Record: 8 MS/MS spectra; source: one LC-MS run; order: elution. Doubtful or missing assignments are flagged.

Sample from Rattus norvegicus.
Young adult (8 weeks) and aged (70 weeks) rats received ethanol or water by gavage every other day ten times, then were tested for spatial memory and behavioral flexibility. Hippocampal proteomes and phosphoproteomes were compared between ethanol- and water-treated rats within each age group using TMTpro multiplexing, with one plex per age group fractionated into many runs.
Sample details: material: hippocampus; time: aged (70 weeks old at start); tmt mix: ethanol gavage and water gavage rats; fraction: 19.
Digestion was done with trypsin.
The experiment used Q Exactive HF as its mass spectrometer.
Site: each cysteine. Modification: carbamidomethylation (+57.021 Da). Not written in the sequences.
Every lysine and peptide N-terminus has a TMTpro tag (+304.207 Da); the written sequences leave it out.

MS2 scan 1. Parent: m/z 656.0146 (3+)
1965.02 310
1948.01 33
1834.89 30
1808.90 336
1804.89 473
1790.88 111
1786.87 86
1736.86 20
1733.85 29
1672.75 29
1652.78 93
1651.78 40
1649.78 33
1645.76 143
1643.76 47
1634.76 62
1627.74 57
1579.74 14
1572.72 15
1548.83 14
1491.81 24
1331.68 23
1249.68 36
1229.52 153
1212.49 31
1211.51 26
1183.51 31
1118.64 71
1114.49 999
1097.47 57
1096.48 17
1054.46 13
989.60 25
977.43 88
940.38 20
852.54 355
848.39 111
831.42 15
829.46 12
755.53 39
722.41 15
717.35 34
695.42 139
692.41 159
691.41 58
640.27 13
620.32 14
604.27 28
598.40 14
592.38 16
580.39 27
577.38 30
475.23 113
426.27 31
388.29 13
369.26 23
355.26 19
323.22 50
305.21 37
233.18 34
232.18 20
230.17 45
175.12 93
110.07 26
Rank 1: KN[Deamidated]HEMLEGNER - secure
Matched peaks:
ion	m/z
H immonium	110.07
y(1)	175.12
intact tag	305.21
b(1)++	369.26
y(4)	475.23
y(5)	604.27
y(6)	717.35
y(7)	848.39
b(2)	852.54
y(8)	977.43
b(3)	989.60
y(9)-H2O	1096.48
y(9)-NH3	1097.47
y(9)	1114.49
b(4)	1118.64
y(10)-H2O	1211.51
y(10)-NH3	1212.49
y(10)	1229.52
b(5)	1249.68
b(7)	1491.81
b(8)	1548.83

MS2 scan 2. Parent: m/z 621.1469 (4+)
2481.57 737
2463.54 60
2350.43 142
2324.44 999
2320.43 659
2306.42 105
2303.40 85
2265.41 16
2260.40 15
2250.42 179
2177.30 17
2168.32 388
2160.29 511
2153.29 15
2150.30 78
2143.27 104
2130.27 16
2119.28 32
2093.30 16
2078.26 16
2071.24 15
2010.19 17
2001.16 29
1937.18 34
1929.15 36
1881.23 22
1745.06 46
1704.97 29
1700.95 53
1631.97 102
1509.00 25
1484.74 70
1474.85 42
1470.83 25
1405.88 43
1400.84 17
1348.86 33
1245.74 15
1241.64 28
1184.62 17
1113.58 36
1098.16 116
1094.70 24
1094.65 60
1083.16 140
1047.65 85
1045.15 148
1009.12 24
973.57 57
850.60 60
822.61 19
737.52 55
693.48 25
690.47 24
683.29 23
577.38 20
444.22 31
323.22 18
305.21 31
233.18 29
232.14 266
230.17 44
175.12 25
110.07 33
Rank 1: KLPEKPKPN[Deamidated]GR - probable
Matched peaks:
ion	m/z
y(1)	175.12
y(2)	232.14
intact tag	305.21
y(4)	444.22
b(1)	737.52
a(2)	822.61
b(2)	850.60
y(6)	973.57
y(7)	1405.88
b(5)	1509.00
y(9)	1631.97
y(10)	1745.06
b(9)	2250.42
precursor	2481.57

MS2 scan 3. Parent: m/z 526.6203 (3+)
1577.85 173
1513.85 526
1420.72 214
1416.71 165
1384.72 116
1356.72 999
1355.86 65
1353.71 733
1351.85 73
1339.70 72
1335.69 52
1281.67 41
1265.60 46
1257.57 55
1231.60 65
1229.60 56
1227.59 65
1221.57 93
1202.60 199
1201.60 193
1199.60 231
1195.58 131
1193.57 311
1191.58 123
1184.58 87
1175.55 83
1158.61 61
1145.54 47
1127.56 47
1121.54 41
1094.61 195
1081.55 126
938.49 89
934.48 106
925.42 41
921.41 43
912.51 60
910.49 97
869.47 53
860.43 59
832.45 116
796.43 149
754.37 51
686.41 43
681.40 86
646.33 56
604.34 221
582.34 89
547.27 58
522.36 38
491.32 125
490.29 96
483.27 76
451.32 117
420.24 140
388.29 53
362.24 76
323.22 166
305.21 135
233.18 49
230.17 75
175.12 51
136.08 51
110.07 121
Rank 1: GQNLDVVQM[Oxidation]PR with an M+1 precursor - probable
Matched peaks:
ion	m/z
y(1)	175.12
intact tag	305.21
b(1)	362.24
y(4)-CH4SO	483.27
b(2)	490.29
y(4)	547.27
y(5)-CH4SO	582.34
b(3)	604.34
y(5)	646.33
y(6)-CH4SO	681.40
y(7)-CH4SO	796.43
b(5)	832.45
y(7)	860.43
b(10)-H2O	1384.72

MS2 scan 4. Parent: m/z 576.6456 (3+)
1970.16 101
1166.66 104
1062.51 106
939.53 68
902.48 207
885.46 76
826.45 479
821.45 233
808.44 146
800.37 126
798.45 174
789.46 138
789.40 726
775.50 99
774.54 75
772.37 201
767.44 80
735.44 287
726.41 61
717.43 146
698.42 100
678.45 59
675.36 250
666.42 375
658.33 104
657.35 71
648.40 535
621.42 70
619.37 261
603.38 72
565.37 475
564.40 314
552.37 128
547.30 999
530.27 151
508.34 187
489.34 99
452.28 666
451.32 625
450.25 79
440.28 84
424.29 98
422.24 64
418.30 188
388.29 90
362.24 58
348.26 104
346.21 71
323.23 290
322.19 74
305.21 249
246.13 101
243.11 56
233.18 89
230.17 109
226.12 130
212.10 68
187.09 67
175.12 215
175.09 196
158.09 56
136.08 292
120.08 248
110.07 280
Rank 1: FLTCINQPQFR - secure
Matched peaks:
ion	m/z
F immonium	120.08
y(1)-NH3	158.09
y(1)	175.12
internal QP	226.12
internal NQ	243.11
intact tag	305.21
y(2)	322.19
a(1)	424.29
y(3)	450.25
b(1)	452.28
y(4)-NH3	530.27
y(4)	547.30
b(2)	565.37
b(3)-H2O	648.40
y(5)-NH3	658.33
b(3)	666.42
y(5)	675.36
y(6)-NH3	772.37
y(6)	789.40
a(4)	798.45
b(4)-H2O	808.44
b(4)	826.45
y(7)-NH3	885.46
y(7)	902.48
b(5)	939.53
y(8)	1062.51

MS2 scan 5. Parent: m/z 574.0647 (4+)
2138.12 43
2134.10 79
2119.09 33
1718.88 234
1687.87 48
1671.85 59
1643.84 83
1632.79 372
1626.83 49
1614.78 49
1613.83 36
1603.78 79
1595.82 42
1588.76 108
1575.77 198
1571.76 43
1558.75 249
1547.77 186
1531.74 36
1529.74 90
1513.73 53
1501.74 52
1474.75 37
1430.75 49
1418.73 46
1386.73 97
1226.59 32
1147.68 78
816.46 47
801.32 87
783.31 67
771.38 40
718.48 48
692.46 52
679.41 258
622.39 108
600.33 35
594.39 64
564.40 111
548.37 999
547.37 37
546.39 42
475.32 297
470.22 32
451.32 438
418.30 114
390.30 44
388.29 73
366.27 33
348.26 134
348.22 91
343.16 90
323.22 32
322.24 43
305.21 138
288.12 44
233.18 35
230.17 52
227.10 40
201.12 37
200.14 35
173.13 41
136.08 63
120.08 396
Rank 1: IGFGPSPFSLTEGLPK + a calcium ion in place of two protons (+37.947 Da) (site open) - probable
Matched peaks:
ion	m/z
F immonium	120.08
internal SL-CO	173.13
internal SL	201.12
intact tag	305.21
a(1)	390.30
b(1)	418.30
y(1)	451.32
b(2)	475.32
y(2)	548.37
a(3)	594.39
b(3)	622.39
b(4)	679.41
y(4)	718.48
y(10)	1430.75
a(12)	1547.77
b(12)	1575.77
b(13)-H2O	1614.78
b(13)	1632.79
y(13)	1671.85

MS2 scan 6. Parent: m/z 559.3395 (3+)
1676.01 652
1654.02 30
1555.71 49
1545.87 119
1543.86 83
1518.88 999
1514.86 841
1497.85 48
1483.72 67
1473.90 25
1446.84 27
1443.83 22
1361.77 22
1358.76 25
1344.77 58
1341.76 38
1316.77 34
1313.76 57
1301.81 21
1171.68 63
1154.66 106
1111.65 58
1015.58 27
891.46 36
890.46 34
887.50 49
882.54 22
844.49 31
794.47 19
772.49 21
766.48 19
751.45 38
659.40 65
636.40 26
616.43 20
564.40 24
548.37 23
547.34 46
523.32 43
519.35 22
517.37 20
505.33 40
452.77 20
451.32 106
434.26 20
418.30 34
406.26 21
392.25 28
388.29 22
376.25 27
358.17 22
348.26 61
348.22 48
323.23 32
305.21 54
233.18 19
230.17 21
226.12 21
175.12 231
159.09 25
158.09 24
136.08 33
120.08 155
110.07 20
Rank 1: SIPGLPLLLAAER and a sodium ion in place of a proton (+21.982 Da), position not fixed by the fragments - uncertain
Matched peaks:
ion	m/z
y(1)-NH3	158.09
y(1)	175.12
intact tag	305.21
b(1)	392.25
y(8)++	452.77
b(2)	505.33
b(4)	659.40
b(5)	772.49
y(8)-NH3	887.50
y(11)-NH3	1154.66
y(11)	1171.68
precursor	1676.01

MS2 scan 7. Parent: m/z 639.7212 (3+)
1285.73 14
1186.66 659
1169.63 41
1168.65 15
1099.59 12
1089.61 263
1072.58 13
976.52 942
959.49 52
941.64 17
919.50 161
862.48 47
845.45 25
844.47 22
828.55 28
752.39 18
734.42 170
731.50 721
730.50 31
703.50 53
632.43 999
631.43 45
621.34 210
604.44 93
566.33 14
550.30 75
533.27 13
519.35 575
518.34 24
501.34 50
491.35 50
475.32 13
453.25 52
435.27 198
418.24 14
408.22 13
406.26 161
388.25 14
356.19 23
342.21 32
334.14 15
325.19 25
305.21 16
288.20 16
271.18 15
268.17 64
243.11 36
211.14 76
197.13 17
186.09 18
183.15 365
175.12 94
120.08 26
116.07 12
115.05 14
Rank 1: TIIVPIGGQIADFLR - secure
Matched peaks:
ion	m/z
internal GG	115.05
F immonium	120.08
y(1)	175.12
internal PI-CO	183.15
internal GQ	186.09
internal VP	197.13
internal PI	211.14
internal GGQ	243.11
internal PIG	268.17
y(2)-NH3	271.18
y(2)	288.20
intact tag	305.21
internal PIGG	325.19
internal ADF	334.14
internal IGGQ	356.19
b(1)	406.26
y(3)-NH3	418.24
y(3)	435.27
internal PIGGQ	453.25
a(2)	491.35
b(2)-H2O	501.34
b(2)	519.35
y(4)-NH3	533.27
y(4)	550.30
internal PIGGQI	566.33
a(3)	604.44
y(5)	621.34
b(3)	632.43
a(4)	703.50
b(4)	731.50
y(6)	734.42
b(5)	828.55
y(7)-H2O	844.47
y(7)-NH3	845.45
y(7)	862.48
y(8)	919.50
b(6)	941.64
y(9)-NH3	959.49
y(9)	976.52
y(10)-NH3	1072.58
y(10)	1089.61
y(11)-H2O	1168.65
y(11)-NH3	1169.63
y(11)	1186.66
y(12)	1285.73

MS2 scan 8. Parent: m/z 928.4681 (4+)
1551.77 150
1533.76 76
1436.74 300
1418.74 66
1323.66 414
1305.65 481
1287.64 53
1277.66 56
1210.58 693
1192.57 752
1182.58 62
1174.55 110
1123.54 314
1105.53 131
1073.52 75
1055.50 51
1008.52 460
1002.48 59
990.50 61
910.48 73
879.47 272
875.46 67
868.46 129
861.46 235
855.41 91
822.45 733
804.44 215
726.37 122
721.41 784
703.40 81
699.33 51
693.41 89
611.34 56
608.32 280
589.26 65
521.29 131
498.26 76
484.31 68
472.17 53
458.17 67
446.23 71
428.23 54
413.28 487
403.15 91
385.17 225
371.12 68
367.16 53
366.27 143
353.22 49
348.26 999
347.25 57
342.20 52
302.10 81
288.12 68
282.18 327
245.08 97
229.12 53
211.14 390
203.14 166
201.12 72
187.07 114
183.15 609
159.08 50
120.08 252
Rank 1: TDSLTGEDSLLDCSLLSNPTADLLDEFAPIAL - probable
Matched peaks:
ion	m/z
F immonium	120.08
internal TG	159.08
internal PI-CO	183.15
internal GE	187.07
internal SL	201.12
y(2)	203.14
internal PI	211.14
internal LD	229.12
internal ED	245.08
internal API	282.18
internal TGE	288.12
internal GED	302.10
internal LLD	342.20
internal APIA	353.22
internal PTAD	385.17
internal TGED	403.15
y(4)	413.28
y(5)	484.31
internal PTADL	498.26
b(2)	521.29
b(3)	608.32
internal PTADLL	611.34
a(4)	693.41
b(4)-H2O	703.40
b(4)	721.41
b(5)-H2O	804.44
b(5)	822.45
b(6)-H2O	861.46
b(6)	879.47
b(7)-H2O	990.50
b(7)	1008.52
b(8)-H2O	1105.53
b(8)	1123.54
a(9)	1182.58
b(9)-H2O	1192.57
b(9)	1210.58
b(10)-H2O	1305.65
b(10)	1323.66
b(11)-H2O	1418.74
b(11)	1436.74
b(12)-H2O	1533.76
b(12)	1551.77